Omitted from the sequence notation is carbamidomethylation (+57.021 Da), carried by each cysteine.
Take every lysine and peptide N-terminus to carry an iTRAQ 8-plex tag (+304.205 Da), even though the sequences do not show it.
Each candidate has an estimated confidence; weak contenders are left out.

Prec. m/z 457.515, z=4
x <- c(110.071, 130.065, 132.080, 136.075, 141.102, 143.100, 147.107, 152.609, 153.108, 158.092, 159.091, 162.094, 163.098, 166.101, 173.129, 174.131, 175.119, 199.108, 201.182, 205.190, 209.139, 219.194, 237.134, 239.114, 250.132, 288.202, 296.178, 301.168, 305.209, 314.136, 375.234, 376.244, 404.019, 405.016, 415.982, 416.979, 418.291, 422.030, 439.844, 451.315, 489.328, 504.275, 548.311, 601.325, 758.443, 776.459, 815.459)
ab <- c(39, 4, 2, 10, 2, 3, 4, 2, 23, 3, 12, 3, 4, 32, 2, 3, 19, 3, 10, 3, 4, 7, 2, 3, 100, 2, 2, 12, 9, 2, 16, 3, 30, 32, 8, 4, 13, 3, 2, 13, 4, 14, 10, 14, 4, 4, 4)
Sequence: IAWTHVTIPESLR
Conf.: firm, 99%
PTMs: only the fixed ones
Theoretical neutral mass: 1826.0357 Da
Matched intensity: 36%
Backbone bonds with an ion: 9 of 12
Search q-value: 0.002
Protein: Tollip (I4AY76)
Position in protein: 131-143
Organism: Ctenopharyngodon idella
Observed mass: 1826.031 Da
Stretches of unproven order: W3-T4, H5-V6, T7-I8
Peak annotations:
| m/z | ion |
|---|---|
| 110.071 | immonium H |
| 158.092 | y1-NH3 |
| 159.091 | immonium W |
| 175.119 | y1 |
| 288.202 | y2 |
| 301.168 | y5++ |
| 305.209 | intact tag |
| 314.136 | int PES |
| 375.234 | y3 |
| 418.291 | b1 |
| 489.328 | b2 |
| 504.275 | y4 |
| 548.311 | b7-H2O++ |
| 601.325 | y5 |
| 758.443 | b4-H2O |
| 776.459 | b4 |
| 815.459 | y7 |

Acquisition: Enzymatic digestion was performed using trypsin. The instrument used was Q Exactive.